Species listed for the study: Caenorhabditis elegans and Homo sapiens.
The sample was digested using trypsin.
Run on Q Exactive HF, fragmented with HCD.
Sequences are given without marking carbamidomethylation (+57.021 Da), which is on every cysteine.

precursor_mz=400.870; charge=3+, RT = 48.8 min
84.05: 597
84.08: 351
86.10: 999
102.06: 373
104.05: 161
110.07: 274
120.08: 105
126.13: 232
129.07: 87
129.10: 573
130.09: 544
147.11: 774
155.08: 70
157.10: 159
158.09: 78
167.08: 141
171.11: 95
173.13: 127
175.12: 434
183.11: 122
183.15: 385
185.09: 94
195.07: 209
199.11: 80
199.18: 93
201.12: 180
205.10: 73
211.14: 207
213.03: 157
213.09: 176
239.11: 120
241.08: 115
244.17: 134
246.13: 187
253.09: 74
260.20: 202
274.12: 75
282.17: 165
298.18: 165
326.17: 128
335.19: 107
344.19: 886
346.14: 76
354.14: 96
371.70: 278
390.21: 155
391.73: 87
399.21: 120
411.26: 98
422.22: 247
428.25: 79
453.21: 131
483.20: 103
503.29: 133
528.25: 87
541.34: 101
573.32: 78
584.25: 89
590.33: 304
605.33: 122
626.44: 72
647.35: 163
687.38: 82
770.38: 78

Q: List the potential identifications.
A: EEVTHDVMIK
Confidence: near certain

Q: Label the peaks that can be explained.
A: immonium E-H2O = 84.05 | immonium K-NH3 = 84.08 | immonium L/I = 86.10 | a1 = 102.06 | immonium M = 104.05 | immonium H = 110.07 | y1-H2O = 129.10 | y1-NH3 = 130.09 | y1 = 147.11 | b2-H2O = 241.08 | y2 = 260.20 | internal-DVM = 346.14 | internal-THD = 354.14 | y6(2+) = 371.70 | y7(2+) = 422.22 | internal-VTHD = 453.21 | internal-HDVM = 483.20 | y5 = 605.33